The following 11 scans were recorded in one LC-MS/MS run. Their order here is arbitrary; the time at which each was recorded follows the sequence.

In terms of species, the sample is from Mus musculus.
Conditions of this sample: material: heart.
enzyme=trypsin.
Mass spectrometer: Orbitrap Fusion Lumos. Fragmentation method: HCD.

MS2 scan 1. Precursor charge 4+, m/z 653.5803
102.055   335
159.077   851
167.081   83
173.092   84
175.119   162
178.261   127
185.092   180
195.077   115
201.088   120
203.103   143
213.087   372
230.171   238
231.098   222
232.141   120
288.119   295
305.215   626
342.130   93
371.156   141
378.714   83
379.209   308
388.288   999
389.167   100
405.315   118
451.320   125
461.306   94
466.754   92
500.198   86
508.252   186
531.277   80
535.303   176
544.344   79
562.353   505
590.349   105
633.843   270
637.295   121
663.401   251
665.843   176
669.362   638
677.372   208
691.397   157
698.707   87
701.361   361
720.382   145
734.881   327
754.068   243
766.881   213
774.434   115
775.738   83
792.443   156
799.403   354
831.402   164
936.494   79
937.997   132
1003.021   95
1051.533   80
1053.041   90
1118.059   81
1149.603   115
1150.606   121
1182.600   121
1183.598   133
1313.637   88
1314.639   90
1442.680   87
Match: SAETEK[TMTpro]EMANM[Oxidation]K[TMTpro]EEFGR (prob. 99%)
Ions assigned:
b2: 159.077
y9-64^2: 669.362
tag ion: 305.215
y9^2: 701.361
y11-64^2: 799.403
imm(E): 102.055
y10-64^2: 734.881
y3: 379.209
b3: 288.119
y8-64^2: 633.843
int(TEK[TMTpro]): 663.401
y10^2: 766.881
y4: 508.252
y8^2: 665.843
y6^2: 535.303
y11^2: 831.402
y1: 175.119
int(EK[TMTpro]E): 691.397
int(ETEK[TMTpro]): 792.443
b4-18: 371.156
y5: 637.295
y2: 232.141
b4: 389.167
b6-18^2: 466.754
y12^3: 698.707
b5-18: 500.198
b7-18^2: 531.277
tR = 31.6 min

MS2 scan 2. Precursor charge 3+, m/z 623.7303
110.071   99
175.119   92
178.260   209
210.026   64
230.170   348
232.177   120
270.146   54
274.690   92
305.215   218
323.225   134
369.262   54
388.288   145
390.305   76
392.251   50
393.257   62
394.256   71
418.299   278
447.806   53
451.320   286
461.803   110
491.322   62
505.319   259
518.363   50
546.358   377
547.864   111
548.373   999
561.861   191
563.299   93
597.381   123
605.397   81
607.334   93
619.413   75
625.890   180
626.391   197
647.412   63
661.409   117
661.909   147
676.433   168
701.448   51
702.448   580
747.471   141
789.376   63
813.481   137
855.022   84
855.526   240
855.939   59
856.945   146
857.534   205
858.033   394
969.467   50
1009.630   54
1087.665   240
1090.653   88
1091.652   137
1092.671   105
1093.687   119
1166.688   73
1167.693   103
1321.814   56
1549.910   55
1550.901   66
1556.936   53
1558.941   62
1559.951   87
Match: [TMTpro]-K[TMTpro]NASLAGAPK[TMTpro] (prob. 99%)
Ions assigned:
y2: 548.373
y1: 451.320
b4^2: 505.319
tag ion: 305.215
b7^2 isotope: 626.391
b5^2: 561.861
b7^2: 625.890
y4: 676.433
b8^2 isotope: 661.909
y5: 747.471
b6^2: 597.381
b8^2: 661.409
b3^2: 461.803
y2^2: 274.690
y3: 619.413
b8: 1321.814
b4: 1009.630
b1^2: 369.262
tR = 31.0 min

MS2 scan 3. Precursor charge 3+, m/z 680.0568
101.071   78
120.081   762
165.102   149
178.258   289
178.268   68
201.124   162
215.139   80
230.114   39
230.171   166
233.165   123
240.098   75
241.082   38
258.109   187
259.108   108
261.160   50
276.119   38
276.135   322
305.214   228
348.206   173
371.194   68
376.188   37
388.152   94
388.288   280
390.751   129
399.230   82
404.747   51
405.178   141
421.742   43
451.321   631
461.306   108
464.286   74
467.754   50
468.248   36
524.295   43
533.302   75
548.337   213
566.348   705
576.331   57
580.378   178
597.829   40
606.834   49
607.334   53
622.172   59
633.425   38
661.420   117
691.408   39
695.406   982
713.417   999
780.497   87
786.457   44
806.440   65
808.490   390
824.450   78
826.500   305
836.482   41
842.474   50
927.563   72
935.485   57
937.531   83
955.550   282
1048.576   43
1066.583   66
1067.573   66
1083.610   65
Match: FK[TMTpro]DIFQEIFDK[TMTpro] (prob. 99%)
Ions assigned:
y3: 713.417
b3: 695.406
imm(F): 120.081
y2: 566.348
y1: 451.321
b4: 808.490
int(FQ): 276.135
y4: 826.500
b5: 955.550
tag ion: 305.214
y2-18: 548.337
int(QE): 258.109
b2: 580.378
b3^2: 348.206
int(FQE): 405.178
int(IF-28): 233.165
int(K[TMTpro]DI): 661.420
a4: 780.497
imm(Q): 101.071
int(QE-18): 240.098
b6-18^2: 533.302
a5: 927.563
int(QEI): 371.194
b6-17: 1066.583
b6: 1083.610
b7^2 isotope: 607.334
b4^2: 404.747
int(IF): 261.160
b7^2: 606.834
b7-18^2: 597.829
int(QE-28): 230.114
int(DIF): 376.188
tR = 98.6 min

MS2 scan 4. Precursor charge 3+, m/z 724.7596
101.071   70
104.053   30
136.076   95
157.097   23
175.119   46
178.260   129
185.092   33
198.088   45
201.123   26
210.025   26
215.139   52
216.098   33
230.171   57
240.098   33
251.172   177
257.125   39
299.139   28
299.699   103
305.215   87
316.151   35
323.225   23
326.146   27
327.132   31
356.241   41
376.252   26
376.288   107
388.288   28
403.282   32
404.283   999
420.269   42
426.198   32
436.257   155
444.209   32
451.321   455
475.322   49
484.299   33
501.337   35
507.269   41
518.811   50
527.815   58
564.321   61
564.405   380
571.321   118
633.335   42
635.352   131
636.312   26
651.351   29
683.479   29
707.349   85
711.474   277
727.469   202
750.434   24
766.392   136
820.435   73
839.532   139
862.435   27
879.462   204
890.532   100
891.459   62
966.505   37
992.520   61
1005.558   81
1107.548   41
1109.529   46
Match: [TMTpro]-VPPLQQSLDYYLK[TMTpro] (prob. 99%)
Ions assigned:
b1: 404.283
y1: 451.321
y2: 564.405
b4: 711.474
y3: 727.469
int(PPLQ): 436.257
b5: 839.532
a1: 376.288
y4: 890.532
imm(Y): 136.076
tag ion: 305.215
y5: 1005.558
imm(Q): 101.071
int(QS-18): 198.088
int(QQ): 257.125
b2: 501.337
int(SLD): 316.151
int(QS): 216.098
int(QSLD): 444.209
int(YY): 327.132
a4: 683.479
int(PPLQQS): 651.351
int(YY-28): 299.139
int(SL): 201.123
tR = 95.2 min

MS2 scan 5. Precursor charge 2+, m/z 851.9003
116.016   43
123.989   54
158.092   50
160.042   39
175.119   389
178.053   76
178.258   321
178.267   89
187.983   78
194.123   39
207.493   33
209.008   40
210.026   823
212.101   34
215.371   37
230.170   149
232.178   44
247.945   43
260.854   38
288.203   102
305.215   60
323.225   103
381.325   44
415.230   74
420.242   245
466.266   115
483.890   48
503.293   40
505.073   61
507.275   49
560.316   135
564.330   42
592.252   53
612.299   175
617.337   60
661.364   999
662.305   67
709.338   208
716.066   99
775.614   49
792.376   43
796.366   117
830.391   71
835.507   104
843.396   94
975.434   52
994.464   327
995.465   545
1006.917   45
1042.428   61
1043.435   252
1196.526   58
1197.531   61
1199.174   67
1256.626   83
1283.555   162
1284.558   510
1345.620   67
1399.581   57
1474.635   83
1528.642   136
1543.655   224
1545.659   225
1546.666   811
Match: [TMTpro]-DSSDSMDTGAGSIR (prob. 99%)
Ions assigned:
y7: 661.364
y1: 175.119
y10: 994.464
b1: 420.242
b4: 709.338
y13: 1283.555
y6: 560.316
b5: 796.366
y2: 288.203
y4-17: 415.230
b7: 1042.428
y12 isotope: 1197.531
tag ion: 305.215
y12: 1196.526
y1-17: 158.092
b2: 507.275
y5: 503.293
tR = 22.5 min

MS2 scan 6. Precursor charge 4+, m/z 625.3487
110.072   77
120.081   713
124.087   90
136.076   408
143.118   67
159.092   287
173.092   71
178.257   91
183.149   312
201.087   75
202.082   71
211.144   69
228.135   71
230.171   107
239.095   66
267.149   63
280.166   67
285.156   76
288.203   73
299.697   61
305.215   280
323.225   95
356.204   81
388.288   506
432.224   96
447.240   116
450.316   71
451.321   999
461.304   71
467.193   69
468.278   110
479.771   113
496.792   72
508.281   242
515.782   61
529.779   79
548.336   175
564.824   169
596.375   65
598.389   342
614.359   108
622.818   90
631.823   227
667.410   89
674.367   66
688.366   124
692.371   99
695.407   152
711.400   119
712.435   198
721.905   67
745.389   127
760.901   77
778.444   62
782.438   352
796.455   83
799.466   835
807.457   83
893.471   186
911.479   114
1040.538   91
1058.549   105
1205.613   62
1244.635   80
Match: EAYK[TMTpro]DFFGINPISNFK[TMTpro] (prob. 99%)
Ions assigned:
y1: 451.321
y4: 799.466
imm(F): 120.081
imm(Y): 136.076
y4-17: 782.438
y2: 598.389
int(PI-28): 183.149
tag ion: 305.215
b8^2: 631.823
y3: 712.435
b5-18: 893.471
int(K[TMTpro]D): 548.336
y3-17: 695.407
b10^2: 745.389
b9^2: 688.366
int(YK[TMTpro]D): 711.400
b5-18^2: 447.240
b5: 911.479
b6: 1058.549
int(FGIN): 432.224
b6-18: 1040.538
b8-18^2: 622.818
int(AYK[TMTpro]): 667.410
b4: 796.455
b8-18: 1244.635
b6^2: 529.779
int(GIN): 285.156
b2: 201.087
y6-17^2: 496.792
int(SN): 202.082
a2: 173.092
int(IN): 228.135
int(DFFG): 467.193
int(PI): 211.144
int(YK[TMTpro]): 596.375
b4-18: 778.444
b7: 1205.613
y2^2: 299.697
tR = 90.6 min

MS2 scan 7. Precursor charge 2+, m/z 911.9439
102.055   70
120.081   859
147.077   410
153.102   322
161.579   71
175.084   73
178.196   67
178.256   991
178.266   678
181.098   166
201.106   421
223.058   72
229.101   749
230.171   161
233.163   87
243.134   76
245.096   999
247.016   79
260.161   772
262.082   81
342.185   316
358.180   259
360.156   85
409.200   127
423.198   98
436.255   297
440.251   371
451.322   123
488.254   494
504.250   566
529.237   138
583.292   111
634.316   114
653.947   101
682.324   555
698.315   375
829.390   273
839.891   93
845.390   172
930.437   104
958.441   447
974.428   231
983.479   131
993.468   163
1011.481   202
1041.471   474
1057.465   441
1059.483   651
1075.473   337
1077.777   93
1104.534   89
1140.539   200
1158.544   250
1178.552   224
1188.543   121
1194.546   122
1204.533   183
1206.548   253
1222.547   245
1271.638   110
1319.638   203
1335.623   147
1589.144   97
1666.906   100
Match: [TMTpro]-MM[Oxidation]DFETFLPMLQ (prob. 85%); alternatively [TMTpro]-MMDFETFLPM[Oxidation]LQ (prob. 10%)
Positional isomers that this scan does not fully resolve.
Ions assigned, assuming the first:
imm(F): 120.081
y2: 260.161
y4: 488.254
b6-18: 1057.465
y1: 147.077
b3: 698.315
b6: 1075.473
int(LPM): 342.185
b1: 436.255
b7-64: 1158.544
b7: 1222.547
b5: 974.428
b6-64: 1011.481
b7-18: 1204.533
b4: 845.390
b8: 1335.623
a7: 1194.546
b3-64: 634.316
b2: 583.292
b8-64: 1271.638
y2-17: 243.134
imm(E): 102.055
tR = 119.4 min

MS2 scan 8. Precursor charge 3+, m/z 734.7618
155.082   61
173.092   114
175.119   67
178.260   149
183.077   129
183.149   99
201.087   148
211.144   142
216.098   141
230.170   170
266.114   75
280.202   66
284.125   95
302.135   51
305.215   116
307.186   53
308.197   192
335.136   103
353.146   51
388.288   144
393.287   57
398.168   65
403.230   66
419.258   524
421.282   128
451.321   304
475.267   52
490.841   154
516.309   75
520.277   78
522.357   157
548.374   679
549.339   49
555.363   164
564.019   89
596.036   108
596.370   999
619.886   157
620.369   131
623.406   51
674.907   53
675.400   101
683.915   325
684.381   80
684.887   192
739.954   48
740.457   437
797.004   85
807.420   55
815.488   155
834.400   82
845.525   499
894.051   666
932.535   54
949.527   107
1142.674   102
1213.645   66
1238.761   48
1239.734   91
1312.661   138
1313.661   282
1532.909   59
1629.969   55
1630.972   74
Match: EATNPPIIQEEK[TMTpro]PK[TMTpro] (prob. 99%)
Ions assigned:
y2: 548.374
y10^2: 894.051
y9^2: 845.525
y7^2: 740.457
y6^2: 683.915
y1: 451.321
int(PPI): 308.197
y4^2: 555.363
y5^2: 619.886
y3^2: 490.841
b2: 201.087
int(PI): 211.144
int(TN): 216.098
b2-18: 183.077
int(PPII): 421.282
tag ion: 305.215
a2: 173.092
y6-17^2: 675.400
int(PI-28): 183.149
b3-18: 284.125
y8^2: 797.004
b4-18: 398.168
y6-18^2: 674.907
b3: 302.135
int(PPIIQ): 549.339
y5: 1238.761
tR = 38.5 min

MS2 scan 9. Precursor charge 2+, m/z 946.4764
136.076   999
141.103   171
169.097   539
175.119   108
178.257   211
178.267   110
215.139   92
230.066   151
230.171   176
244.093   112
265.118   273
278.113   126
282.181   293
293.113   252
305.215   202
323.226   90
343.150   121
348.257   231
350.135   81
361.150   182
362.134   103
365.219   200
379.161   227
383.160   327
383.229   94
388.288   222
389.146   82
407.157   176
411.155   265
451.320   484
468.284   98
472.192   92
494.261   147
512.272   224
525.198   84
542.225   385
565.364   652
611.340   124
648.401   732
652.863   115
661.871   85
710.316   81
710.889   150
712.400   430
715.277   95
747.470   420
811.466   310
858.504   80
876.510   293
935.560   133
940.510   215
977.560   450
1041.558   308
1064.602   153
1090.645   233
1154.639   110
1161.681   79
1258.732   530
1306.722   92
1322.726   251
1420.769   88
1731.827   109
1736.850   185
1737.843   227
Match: YEGGYPALTEVM[Oxidation]NK[TMTpro] (prob. 99%)
Ions assigned:
imm(Y): 136.076
y3-64: 648.401
y2: 565.364
y9-64: 1258.732
y1: 451.320
y6-64: 977.560
y3: 712.400
y4-64: 747.470
y4: 811.466
y6: 1041.558
y5-64: 876.510
int(PAL): 282.181
a2: 265.118
b2: 293.113
y9: 1322.726
y7-64: 1090.645
a4: 379.161
int(PALTE): 512.272
y5: 940.510
tag ion: 305.215
b4: 407.157
int(GGY): 278.113
int(PALTEV): 611.340
y9-18^2: 652.863
int(EGG): 244.093
y7: 1154.639
int(PALT): 383.229
y9^2: 661.871
b4-18: 389.146
b3: 350.135
y8-64: 1161.681
tR = 52.0 min

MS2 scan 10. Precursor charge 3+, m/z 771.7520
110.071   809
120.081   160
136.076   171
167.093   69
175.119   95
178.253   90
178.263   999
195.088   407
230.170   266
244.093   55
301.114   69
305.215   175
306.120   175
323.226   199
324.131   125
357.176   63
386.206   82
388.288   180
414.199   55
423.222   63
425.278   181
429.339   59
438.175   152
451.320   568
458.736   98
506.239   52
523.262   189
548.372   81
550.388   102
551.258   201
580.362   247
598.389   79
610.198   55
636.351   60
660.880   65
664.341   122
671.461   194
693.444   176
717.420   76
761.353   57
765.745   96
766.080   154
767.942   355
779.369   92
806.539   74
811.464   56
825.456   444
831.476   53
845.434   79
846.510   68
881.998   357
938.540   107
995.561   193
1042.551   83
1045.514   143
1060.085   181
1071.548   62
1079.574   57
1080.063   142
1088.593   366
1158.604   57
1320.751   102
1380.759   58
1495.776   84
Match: HGENIIDTLGAEVDRLEK[TMTpro] (prob. 99%)
Ions assigned:
imm(H): 110.071
y1: 451.320
y12^2: 825.456
b2: 195.088
y17^2: 1088.593
y13^2: 881.998
y11^2: 767.942
y2: 580.362
b5: 551.258
y15^2: 995.561
a5: 523.262
y4^2: 425.278
y16^2: 1060.085
y3: 693.444
tag ion: 305.215
b3-18: 306.120
parent-17^3: 766.080
b4: 438.175
b3: 324.131
b6: 664.341
y14^2: 938.540
y9: 1320.751
parent-18^3: 765.745
b7: 779.369
y10^2: 717.420
a2: 167.093
int(GEN): 301.114
y9^2: 660.880
int(ENI): 357.176
a6: 636.351
b7-18: 761.353
int(GENI): 414.199
int(EN): 244.093
tR = 83.9 min

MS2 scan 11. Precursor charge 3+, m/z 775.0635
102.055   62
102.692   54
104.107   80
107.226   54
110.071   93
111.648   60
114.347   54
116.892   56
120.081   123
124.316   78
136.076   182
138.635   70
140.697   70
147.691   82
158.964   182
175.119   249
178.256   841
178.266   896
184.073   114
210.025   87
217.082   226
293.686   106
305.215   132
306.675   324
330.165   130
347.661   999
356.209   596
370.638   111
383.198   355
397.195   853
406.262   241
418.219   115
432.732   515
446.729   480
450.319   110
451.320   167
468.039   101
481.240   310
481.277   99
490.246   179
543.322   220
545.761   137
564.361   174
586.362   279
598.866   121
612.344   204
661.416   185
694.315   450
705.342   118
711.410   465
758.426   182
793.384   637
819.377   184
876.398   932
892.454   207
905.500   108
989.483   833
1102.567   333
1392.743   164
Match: [TMTpro]-THC[Trioxidation]VVSELIIGNGYYFR (prob. 90%)
Ions assigned:
b3^2: 347.661
y7: 876.398
b4^2: 397.195
y8: 989.483
b4: 793.384
b5^2: 446.729
b3: 694.315
y9: 1102.567
b6-18^2: 481.240
y1: 175.119
b1: 406.262
int(SE): 217.082
b2: 543.322
b5: 892.454
y6: 819.377
imm(Y): 136.076
b6^2: 490.246
b7-18^2: 545.761
tag ion: 305.215
int(SEL): 330.165
imm(F): 120.081
y5: 705.342
imm(H): 110.071
imm(E): 102.055
tR = 106.9 min